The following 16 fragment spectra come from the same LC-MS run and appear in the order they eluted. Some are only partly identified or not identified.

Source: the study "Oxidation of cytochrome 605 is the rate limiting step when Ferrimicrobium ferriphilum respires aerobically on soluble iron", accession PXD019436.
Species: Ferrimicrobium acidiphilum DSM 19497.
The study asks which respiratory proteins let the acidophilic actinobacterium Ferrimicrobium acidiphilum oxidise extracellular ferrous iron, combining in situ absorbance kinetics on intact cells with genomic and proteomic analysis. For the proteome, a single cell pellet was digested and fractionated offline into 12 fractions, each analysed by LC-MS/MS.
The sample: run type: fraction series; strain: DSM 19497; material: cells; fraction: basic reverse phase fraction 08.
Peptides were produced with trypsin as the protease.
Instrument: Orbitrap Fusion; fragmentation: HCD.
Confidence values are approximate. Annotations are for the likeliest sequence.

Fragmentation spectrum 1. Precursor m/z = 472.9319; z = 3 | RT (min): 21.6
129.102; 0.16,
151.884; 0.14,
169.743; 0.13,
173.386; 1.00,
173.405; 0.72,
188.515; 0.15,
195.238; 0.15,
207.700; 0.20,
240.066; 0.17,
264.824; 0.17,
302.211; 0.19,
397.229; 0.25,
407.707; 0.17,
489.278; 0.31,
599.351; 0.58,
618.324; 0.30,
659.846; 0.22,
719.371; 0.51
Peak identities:
489.28,y4
599.35,b5
618.32,y5
719.37,y6
Peptide call: RLELSVTEDAKR
Probability correct: 90%
PTMs: none | Species: Ferrimicrobium acidiphilum | Observed mass: 1415.774 Da | Residues the ladder does not order: R1-S5, D9-R12

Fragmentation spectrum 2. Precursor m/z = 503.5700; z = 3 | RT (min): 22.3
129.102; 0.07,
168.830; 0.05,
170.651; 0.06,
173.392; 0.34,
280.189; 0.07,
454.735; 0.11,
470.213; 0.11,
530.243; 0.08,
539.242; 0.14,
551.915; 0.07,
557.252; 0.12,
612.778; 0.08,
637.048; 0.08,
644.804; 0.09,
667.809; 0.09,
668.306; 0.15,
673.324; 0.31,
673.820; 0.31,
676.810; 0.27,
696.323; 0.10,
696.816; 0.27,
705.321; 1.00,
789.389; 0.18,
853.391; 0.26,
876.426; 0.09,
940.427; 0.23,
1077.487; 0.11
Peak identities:
129.10,a2
530.24,y9-H2O 2+
539.24,y9 2+
612.78,y10 2+
667.81,y12-H2O 2+
668.31,y12-NH3 2+
673.32,y13-CH4SO 2+
673.82,y13-CH4SO 2+ isotope
676.81,y12 2+
696.32,y13-H2O 2+
696.82,y13-NH3 2+
705.32,y13 2+
789.39,y7-CH4SO
853.39,y7
876.43,y8-CH4SO
940.43,y8
1077.49,y9
Peptide call: VGGAFHSPYM[Oxidation]EAAR
Probability correct: 90%
PTMs: oxidation on M10 | Species: Ferrimicrobium acidiphilum | Observed mass: 1507.688 Da | Residues the ladder does not order: G3-A4, P8-R14

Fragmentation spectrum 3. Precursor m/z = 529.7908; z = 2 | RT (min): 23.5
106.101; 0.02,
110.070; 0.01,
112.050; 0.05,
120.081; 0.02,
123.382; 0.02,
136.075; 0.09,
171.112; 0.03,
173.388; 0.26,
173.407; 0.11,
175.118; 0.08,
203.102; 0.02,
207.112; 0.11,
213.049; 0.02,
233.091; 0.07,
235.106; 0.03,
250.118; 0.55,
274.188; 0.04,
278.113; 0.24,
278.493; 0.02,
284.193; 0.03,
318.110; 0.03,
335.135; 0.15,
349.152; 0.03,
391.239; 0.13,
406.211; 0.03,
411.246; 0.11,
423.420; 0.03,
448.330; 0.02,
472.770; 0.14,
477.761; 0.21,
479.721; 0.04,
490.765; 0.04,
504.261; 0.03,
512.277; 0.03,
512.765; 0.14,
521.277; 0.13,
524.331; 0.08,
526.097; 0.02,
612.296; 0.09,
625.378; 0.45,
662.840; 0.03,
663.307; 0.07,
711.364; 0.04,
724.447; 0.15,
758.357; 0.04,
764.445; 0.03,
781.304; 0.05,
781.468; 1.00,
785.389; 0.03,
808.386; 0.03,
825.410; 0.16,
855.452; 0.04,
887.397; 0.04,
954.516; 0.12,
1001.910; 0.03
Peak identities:
110.07,H immonium
136.08,Y immonium
175.12,y1
250.12,a2
274.19,y2
278.11,b2
318.11,b3-NH3
335.14,b3
391.24,y7 2+
411.25,y3
472.77,y8 2+
521.28,p-NH3 2+
524.33,y4
625.38,y5
724.45,y6
764.45,y7-NH3
781.47,y7
785.39,b7
Peptide call: NYGVTLHVR
Probability correct: 99%
PTMs: none | Species: Ferrimicrobium acidiphilum | Observed mass: 1057.567 Da | Residues the ladder does not order: none

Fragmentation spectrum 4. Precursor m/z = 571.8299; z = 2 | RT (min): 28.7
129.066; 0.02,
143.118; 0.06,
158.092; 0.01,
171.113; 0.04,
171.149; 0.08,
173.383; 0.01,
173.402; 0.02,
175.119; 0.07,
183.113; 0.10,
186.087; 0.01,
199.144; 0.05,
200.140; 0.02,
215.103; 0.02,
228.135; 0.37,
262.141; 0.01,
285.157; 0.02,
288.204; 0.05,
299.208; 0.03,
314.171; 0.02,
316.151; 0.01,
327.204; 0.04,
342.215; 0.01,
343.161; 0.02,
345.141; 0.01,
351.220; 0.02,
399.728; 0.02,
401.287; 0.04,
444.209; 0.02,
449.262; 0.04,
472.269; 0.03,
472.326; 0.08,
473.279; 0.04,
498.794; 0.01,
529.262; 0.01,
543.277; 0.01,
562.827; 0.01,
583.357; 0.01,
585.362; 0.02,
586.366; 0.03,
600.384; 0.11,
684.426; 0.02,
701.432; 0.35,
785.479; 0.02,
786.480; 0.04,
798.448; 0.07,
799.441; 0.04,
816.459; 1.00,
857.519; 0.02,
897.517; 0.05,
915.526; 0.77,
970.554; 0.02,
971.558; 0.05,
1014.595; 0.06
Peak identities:
129.07,b2
158.09,y1-NH3
171.15,int. VV-CO
175.12,y1
199.14,int. VV
200.14,a3
215.10,int. VD
228.14,b3
288.20,y2
299.21,a4
314.17,int. VVD
316.15,int. VDT
327.20,b4
342.22,y6-H2O 2+
345.14,int. DTQ
351.22,y6 2+
399.73,y7-H2O 2+
401.29,y3
444.21,int. VDTQ
449.26,y8-H2O 2+
472.33,y4
498.79,y9-H2O 2+
543.28,b6
562.83,p-H2O 2+
583.36,y5-NH3
600.38,y5
701.43,y6
798.45,y7-H2O
816.46,y7
897.52,y8-H2O
915.53,y8
1014.60,y9
Peptide call: GAVVDTQALIR
Probability correct: 99%
PTMs: none | Species: Ferrimicrobium acidiphilum | Observed mass: 1141.645 Da | Residues the ladder does not order: G1-A2
Probably mixed in: AVNATVLPLDK, 2+, precursor 570.83. Ions: b2 171.11, y2 262.14, b3 285.16, y5 585.36, y6 684.43, y7 785.48, y9 970.55

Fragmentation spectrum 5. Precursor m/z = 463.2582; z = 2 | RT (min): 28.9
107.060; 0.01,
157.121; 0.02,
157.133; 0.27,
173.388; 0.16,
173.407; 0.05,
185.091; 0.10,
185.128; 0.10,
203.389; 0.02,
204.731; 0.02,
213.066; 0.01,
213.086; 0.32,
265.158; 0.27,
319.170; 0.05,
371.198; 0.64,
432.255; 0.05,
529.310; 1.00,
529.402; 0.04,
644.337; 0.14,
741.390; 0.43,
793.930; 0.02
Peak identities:
157.13,a2
185.09,int. PD-CO
185.13,b2
213.09,int. PD
265.16,y5 2+
319.17,y3
371.20,y7 2+
432.26,y4
529.31,y5
644.34,y6
741.39,y7
Peptide call: ALPDPLSGR
Probability correct: 99%
PTMs: none | Species: Ferrimicrobium acidiphilum | Observed mass: 924.502 Da | Residues the ladder does not order: A1-L2, S7-R9

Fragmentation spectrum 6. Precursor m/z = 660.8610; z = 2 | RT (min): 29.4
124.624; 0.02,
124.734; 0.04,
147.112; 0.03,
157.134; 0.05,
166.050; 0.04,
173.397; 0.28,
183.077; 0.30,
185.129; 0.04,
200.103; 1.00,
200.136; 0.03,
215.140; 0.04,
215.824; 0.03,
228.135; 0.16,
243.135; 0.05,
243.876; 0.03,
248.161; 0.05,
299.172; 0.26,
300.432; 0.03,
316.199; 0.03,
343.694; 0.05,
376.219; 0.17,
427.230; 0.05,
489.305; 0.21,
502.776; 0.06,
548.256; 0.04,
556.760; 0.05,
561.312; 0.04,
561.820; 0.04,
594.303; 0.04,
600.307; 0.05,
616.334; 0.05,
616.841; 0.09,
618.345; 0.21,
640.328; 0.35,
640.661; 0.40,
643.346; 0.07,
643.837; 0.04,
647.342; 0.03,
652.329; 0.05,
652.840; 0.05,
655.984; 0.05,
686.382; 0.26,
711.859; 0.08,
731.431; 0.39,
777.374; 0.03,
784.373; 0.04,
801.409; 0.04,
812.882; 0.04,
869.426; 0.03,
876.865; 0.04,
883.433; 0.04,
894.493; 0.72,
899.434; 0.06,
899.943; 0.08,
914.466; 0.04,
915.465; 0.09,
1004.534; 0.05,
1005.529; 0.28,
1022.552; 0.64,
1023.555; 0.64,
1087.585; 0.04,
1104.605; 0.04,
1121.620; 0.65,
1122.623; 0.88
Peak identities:
147.11,y1
183.08,b2-NH3
200.10,b2
215.14,int. LE-CO
228.14,int. QV
243.14,int. LE
248.16,y2
299.17,b3
376.22,y4
427.23,b4
489.31,y5
502.78,y9-H2O 2+
561.31,y10 2+
616.33,y11-H2O 2+
618.35,y6
731.43,y7
894.49,y8
1004.53,y9-H2O
1005.53,y9-NH3
1022.55,y9
1023.56,y9 isotope
1121.62,y10
1122.62,y10 isotope
Peptide call: AQVQYLELGATK
Probability correct: 99%
PTMs: none | Species: Ferrimicrobium acidiphilum | Observed mass: 1319.707 Da | Residues the ladder does not order: A1-Q2, G9-A10

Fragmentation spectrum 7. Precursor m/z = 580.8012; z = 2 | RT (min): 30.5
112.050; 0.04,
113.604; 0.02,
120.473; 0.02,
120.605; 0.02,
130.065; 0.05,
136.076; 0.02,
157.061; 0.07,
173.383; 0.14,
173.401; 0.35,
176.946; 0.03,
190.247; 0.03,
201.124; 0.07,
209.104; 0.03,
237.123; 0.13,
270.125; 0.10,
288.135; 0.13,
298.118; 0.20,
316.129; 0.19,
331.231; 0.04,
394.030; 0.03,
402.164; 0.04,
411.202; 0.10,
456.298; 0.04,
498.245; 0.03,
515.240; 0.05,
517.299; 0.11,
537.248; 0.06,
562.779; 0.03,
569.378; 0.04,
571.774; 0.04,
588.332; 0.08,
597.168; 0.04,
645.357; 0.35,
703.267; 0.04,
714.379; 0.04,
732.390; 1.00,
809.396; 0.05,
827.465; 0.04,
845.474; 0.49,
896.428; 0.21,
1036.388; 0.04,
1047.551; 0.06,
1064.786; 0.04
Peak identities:
201.12,y2-NH3
288.14,a2
298.12,b2-H2O
316.13,b2
331.23,y3
411.20,b3-H2O
517.30,y5
588.33,y6
645.36,y7
714.38,y8-H2O
732.39,y8
827.47,y9-H2O
845.47,y9
Peptide call: EWLSGAGELAK
Probability correct: 99%
PTMs: none | Species: Ferrimicrobium acidiphilum | Observed mass: 1159.588 Da | Residues the ladder does not order: E1-W2, G7-E8, L9-K11

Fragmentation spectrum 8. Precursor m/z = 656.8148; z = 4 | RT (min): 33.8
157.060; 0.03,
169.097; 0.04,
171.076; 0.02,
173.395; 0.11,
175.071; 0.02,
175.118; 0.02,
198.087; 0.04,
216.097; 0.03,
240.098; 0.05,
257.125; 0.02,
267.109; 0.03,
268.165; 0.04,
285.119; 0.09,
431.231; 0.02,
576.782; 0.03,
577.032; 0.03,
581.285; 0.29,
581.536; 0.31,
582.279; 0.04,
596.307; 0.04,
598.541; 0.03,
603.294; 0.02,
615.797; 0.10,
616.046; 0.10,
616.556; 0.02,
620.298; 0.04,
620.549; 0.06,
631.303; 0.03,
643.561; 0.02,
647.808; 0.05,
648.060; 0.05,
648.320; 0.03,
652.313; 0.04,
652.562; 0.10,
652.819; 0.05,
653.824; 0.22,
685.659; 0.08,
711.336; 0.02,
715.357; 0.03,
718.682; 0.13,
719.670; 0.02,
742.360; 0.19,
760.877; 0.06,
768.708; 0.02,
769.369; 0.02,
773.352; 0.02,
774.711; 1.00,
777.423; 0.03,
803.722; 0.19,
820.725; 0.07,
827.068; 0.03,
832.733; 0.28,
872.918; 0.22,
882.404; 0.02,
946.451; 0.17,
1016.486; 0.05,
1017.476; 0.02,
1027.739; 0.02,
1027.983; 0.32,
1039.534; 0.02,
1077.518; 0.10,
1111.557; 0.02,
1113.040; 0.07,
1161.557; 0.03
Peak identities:
157.06,int. SS-H2O
169.10,int. PA
175.07,int. SS
175.12,y1
198.09,b3-H2O
216.10,b3
268.17,int. PAV
285.12,b4-H2O
431.23,int. PAVY
582.28,y15 3+
596.31,y10 2+
631.30,y16 3+
652.31,p-H2O 4+
652.56,p-NH3 4+
652.82,p-NH3 4+ isotope
653.82,y11 2+
685.66,y17 3+
711.34,y12 2+
715.36,int. PAVYFH
718.68,y18 3+
742.36,y19 3+
760.88,y13 2+
774.71,y20 3+
777.42,y7
803.72,y21 3+
832.73,y22 3+
872.92,y15 2+
946.45,y16 2+
1017.48,b10
1027.98,y17 2+
1077.52,y18 2+
1113.04,y19 2+
1161.56,y20 2+
Peptide call: GASSPAVYFHSVDDREEFAAALER
Probability correct: 99%
PTMs: none | Species: Ferrimicrobium acidiphilum | Observed mass: 2623.230 Da | Residues the ladder does not order: G1-A2, R15-E17, F18-E23

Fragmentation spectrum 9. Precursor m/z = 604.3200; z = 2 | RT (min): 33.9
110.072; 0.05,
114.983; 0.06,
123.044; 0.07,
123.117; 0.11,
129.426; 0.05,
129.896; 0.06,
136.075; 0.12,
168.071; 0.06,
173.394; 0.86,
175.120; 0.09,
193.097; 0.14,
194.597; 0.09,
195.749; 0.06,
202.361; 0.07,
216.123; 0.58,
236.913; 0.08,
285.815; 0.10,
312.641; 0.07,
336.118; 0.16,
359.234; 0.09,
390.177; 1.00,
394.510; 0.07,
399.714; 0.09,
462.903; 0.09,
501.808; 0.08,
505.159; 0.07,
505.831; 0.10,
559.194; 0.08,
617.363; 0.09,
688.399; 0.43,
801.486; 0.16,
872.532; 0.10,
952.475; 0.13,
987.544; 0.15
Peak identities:
136.08,Y immonium
175.12,y1
193.10,a2
336.12,b3
617.36,y5
688.40,y6
801.49,y7
872.53,y8
987.54,y9
Peptide call: GYDALAETLVR
Probability correct: 99%
PTMs: none | Species: Ferrimicrobium acidiphilum | Observed mass: 1206.625 Da | Residues the ladder does not order: G1-Y2, E7-V10

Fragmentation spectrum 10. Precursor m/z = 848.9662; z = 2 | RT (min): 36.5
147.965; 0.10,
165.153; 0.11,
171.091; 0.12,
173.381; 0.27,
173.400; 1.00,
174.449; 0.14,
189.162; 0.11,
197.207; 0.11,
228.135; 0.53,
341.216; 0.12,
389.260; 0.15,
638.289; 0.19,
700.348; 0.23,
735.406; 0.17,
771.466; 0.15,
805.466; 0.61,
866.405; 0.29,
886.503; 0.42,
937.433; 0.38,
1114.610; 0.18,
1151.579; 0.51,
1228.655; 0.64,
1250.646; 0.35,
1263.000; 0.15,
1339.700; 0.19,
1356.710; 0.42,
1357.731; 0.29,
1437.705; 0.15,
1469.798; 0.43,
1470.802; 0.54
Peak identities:
228.14,b2
341.22,b3
735.41,y12 2+
771.47,y6
886.50,y7
1114.61,y9
1228.66,y10
1339.70,y11-NH3
1356.71,y11
1469.80,y12
1470.80,y12 isotope
Peptide call: VQLQNDIDEQLLLR
Probability correct: 90%
PTMs: none | Species: Ferrimicrobium acidiphilum | Observed mass: 1695.918 Da | Residues the ladder does not order: V1-Q2, D6-I7, E9-R14
Probably mixed in: MESVVTIAEVANYDR, 2+, precursor 848.91. Ions: y5 638.29, y7 866.41, y8 937.43, y11 1250.65

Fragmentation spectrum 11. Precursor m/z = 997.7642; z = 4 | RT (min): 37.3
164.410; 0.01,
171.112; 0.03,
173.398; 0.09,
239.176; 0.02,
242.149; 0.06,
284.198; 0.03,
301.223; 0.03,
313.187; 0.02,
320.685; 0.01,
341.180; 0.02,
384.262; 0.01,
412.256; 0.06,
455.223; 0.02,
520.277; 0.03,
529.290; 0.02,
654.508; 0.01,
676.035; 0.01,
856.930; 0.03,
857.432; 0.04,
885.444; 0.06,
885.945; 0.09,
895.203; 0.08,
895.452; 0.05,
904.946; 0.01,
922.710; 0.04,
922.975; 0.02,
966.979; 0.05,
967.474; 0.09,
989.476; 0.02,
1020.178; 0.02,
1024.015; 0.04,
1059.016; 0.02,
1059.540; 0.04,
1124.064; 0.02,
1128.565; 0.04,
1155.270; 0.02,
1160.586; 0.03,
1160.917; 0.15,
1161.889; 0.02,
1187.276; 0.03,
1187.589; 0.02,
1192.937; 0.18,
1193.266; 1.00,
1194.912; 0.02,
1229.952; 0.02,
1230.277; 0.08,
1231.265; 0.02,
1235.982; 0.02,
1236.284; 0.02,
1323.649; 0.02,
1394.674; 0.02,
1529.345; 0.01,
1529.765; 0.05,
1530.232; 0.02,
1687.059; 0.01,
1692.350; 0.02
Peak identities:
171.11,b2
284.20,b3
384.26,a4
412.26,b4
520.28,y10-H2O 2+
529.29,y10 2+
856.93,y16 2+
857.43,y16 2+ isotope
885.44,y17 2+
885.95,y17 2+ isotope
966.98,y18 2+
967.47,y18 2+ isotope
1160.59,y33 3+
1192.94,y34 3+
Peptide call: VALQPPPLDGPKSEAELEALYGPNVTEDGIGGEEALRR
Probability correct: 60%
Observed mass: 3987.028 Da

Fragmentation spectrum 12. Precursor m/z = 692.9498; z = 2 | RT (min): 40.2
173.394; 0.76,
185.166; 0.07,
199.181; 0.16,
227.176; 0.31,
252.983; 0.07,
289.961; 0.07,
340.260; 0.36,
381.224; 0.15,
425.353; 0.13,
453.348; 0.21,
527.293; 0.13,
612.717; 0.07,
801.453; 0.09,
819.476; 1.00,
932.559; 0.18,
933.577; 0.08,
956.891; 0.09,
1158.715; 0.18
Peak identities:
199.18,a2
227.18,b2
340.26,b3
381.22,y3
453.35,b4
801.45,y7-H2O
819.48,y7
932.56,y8
1158.72,y10
Peptide call: IILLIPVLEPHK
Probability correct: 90%
PTMs: none | Species: Ferrimicrobium acidiphilum | Observed mass: 1383.885 Da | Residues the ladder does not order: P6-E9, P10-K12

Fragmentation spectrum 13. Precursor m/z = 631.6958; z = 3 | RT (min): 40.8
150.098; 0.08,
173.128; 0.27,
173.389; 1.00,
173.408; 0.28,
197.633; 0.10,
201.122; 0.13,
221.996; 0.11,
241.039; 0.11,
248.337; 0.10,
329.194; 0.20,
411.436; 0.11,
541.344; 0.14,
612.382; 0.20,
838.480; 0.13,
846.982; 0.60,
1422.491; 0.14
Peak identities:
173.13,a2
201.12,b2
329.19,y3
541.34,y5
612.38,y6
838.48,y17-NH3 2+
846.98,y17 2+
Peptide call: SIATLLHGAGVNFAVLGPR
Probability correct: 60%
Observed mass: 1892.066 Da

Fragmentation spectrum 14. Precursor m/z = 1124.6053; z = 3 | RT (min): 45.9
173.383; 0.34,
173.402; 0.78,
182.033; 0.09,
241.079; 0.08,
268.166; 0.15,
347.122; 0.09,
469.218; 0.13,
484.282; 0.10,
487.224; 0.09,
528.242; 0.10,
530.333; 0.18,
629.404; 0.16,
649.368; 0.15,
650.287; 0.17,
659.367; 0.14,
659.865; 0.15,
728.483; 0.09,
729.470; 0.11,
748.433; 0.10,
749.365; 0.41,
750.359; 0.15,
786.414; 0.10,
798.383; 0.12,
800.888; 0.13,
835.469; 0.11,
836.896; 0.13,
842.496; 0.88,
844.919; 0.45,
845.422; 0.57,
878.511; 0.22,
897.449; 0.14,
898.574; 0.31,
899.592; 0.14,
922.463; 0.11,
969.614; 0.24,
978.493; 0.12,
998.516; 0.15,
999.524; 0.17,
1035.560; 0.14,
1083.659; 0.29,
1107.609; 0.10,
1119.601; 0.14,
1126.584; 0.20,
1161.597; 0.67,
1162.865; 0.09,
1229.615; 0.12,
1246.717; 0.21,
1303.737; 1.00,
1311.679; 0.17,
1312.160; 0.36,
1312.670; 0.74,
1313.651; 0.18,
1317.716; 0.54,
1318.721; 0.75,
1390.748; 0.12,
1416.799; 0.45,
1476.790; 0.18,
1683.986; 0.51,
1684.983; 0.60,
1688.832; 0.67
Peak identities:
268.17,int. PGL
484.28,b5
528.24,int. PSASNA
530.33,y5
629.40,y6
800.89,b15-NH3 2+
835.47,b8
842.50,y17 2+
844.92,b16 2+
845.42,b16 2+ isotope
898.57,y9
969.61,y10
978.49,b19 2+
1083.66,y11
1161.60,b10
1246.72,y12
1303.74,y13
1476.79,b29-H2O 2+
1683.99,y17
1684.98,y17 isotope
1688.83,b16
Peptide call: ALLADIHTYYPSASNAPGLLGYNAGLVVQAALK
Probability correct: 90%
PTMs: none | Species: Ferrimicrobium acidiphilum | Observed mass: 3370.794 Da | Residues the ladder does not order: A1-D5, I6-T8, P11-A16, P17-L19, G25-V27, Q29-K33
Probably mixed in: SAWAAYVPGAFPDNVVSYSAPNASTVVFQLNK, 3+, precursor 1124.23. Ions: y5 649.37, y6 748.43, b7 749.37, y12 1317.72

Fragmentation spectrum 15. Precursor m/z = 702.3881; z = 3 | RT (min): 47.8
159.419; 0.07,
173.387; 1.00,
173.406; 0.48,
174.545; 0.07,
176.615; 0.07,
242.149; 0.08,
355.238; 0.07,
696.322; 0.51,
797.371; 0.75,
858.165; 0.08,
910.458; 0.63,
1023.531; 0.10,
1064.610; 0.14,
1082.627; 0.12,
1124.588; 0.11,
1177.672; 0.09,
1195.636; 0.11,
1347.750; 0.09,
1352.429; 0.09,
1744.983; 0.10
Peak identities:
242.15,b3
355.24,b4
696.32,y6
797.37,y7
910.46,y8
1023.53,y9
1064.61,b13-H2O
1082.63,b13
1124.59,y10
1195.64,y11
Peptide call: AGLLASVGAGIATLITPSDYSK
Probability correct: 90%
PTMs: none | Species: Ferrimicrobium acidiphilum | Observed mass: 2104.142 Da | Residues the ladder does not order: A1-L3, A5-I11, P17-K22

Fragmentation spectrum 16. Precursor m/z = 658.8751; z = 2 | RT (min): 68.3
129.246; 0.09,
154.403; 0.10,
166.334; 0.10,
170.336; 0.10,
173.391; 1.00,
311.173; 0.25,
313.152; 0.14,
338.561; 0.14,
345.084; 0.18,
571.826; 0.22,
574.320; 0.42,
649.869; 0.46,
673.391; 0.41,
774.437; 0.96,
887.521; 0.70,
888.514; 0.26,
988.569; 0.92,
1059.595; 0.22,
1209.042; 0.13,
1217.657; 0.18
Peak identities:
311.17,b4-H2O
571.83,y11-H2O 2+
574.32,y5
649.87,p-H2O 2+
673.39,y6
774.44,y7
887.52,y8
988.57,y9
Peptide call: VGTATLTVGEQLK
Probability correct: 99%
PTMs: none | Species: Ferrimicrobium acidiphilum | Observed mass: 1315.736 Da | Residues the ladder does not order: V1-A4, G9-K13